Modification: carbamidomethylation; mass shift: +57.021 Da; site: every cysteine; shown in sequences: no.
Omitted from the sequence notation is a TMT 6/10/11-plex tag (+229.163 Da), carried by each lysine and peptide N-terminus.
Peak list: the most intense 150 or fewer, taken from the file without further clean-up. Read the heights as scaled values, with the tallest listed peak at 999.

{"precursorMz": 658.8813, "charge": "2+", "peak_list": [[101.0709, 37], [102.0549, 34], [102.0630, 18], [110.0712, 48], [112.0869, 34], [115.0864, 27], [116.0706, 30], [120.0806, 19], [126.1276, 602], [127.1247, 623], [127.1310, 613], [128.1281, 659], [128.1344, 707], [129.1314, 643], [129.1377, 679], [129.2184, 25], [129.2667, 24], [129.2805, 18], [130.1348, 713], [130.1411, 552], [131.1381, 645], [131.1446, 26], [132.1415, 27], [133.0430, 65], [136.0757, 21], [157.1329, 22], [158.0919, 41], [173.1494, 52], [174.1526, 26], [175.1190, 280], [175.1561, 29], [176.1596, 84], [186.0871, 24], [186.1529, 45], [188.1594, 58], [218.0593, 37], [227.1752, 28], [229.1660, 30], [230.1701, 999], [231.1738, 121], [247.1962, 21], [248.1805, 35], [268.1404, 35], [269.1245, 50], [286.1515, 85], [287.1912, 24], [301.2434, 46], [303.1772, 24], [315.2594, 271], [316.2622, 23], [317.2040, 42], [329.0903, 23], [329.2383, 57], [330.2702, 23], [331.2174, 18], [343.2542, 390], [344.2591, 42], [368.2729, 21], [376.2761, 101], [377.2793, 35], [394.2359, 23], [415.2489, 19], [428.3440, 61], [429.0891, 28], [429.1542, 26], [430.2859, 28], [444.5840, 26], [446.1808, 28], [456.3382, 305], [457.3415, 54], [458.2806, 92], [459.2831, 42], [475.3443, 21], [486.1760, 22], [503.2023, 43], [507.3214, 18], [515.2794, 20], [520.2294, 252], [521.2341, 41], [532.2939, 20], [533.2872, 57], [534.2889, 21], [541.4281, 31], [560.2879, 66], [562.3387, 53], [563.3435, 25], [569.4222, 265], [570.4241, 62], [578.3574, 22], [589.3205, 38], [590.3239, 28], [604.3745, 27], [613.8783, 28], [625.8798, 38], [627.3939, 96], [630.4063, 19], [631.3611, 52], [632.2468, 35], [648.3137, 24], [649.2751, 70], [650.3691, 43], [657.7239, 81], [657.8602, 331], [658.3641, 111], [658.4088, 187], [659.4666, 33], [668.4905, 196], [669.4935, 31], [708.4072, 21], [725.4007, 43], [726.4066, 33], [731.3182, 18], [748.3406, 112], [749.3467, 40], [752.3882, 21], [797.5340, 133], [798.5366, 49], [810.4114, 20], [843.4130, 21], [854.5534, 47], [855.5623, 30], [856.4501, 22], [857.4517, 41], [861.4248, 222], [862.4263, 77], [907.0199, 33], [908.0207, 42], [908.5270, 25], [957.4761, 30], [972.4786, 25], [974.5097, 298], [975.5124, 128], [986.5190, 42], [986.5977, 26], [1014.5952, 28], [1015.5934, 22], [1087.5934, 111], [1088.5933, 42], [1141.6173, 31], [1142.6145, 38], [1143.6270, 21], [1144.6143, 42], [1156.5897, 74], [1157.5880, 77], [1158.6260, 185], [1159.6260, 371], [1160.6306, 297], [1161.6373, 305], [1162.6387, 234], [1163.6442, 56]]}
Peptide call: LIIVEGCQR [0.99]
Mods: only the fixed ones
Formula: C54[13C]4H102N15[15N]O16S
Calculated mass: 1315.7485 Da
Precursor mass error: -0.3 ppm
Matched intensity: 69%
Cleavages seen: 8 of 8
Neutral mass: 1315.748 Da
Residues the ladder does not order: none
Peak annotations: 175.1190 [y1]; 303.1772 [y2]; 520.2294 [y4]; 649.2751 [y5]; 748.3406 [y6]; 861.4248 [y7]; 974.5097 [y8]; 343.2542 [b1]; 456.3382 [b2]; 569.4222 [b3]; 668.4905 [b4]; 797.5340 [b5]; 854.5534 [b6]; 158.0919 [y1-NH3]; 286.1515 [y2-NH3]; 446.1808 [y3-NH3]; 503.2023 [y4-NH3]; 632.2468 [y5-NH3]; 731.3182 [y6-NH3]; 843.4130 [y7-H2O]; 957.4761 [y8-NH3]; 315.2594 [a1]; 428.3440 [a2]; 541.4281 [a3]; 650.3691 [precursor-NH3++]; 218.0593 [int. GC]; 227.1752 [int. II]; 101.0709 [Q immonium]; 102.0549 [E immonium]; 112.0869 [R-NH3 immonium]; 133.0430 [C(cam) immonium]; 230.1701 [tag ion]; 126.1276 [tag reporter]; 127.1247 [tag reporter]; 127.1310 [tag reporter]; 128.1281 [tag reporter]; 128.1344 [tag reporter]; 129.1314 [tag reporter]; 129.1377 [tag reporter]; 130.1348 [tag reporter]; 130.1411 [tag reporter]; 131.1381 [tag reporter]; 131.1446 [tag reporter]; 132.1415 [tag reporter isotope]; 231.1738 [tag ion isotope]; 316.2622 [a1 isotope]; 344.2591 [b1 isotope]; 457.3415 [b2 isotope]; 521.2341 [y4 isotope]; 570.4241 [b3 isotope]; 669.4935 [b4 isotope]; 749.3467 [y6 isotope]; 798.5366 [b5 isotope]; 855.5623 [b6 isotope]; 862.4263 [y7 isotope]; 975.5124 [y8 isotope]

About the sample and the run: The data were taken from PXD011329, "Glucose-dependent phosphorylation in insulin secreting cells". Material from Rattus norvegicus was analysed. Sample details: strain: INS-1E; material: cell lysate; medium: Krebs-Ringer bicarbonate HEPES buffer; multiplexed conditions: high glucose 16.7 mM and low glucose 2.5 mM at 5, 30 and 60 min. Peptides were generated by digestion with trypsin. Spectra from LTQ Orbitrap Elite.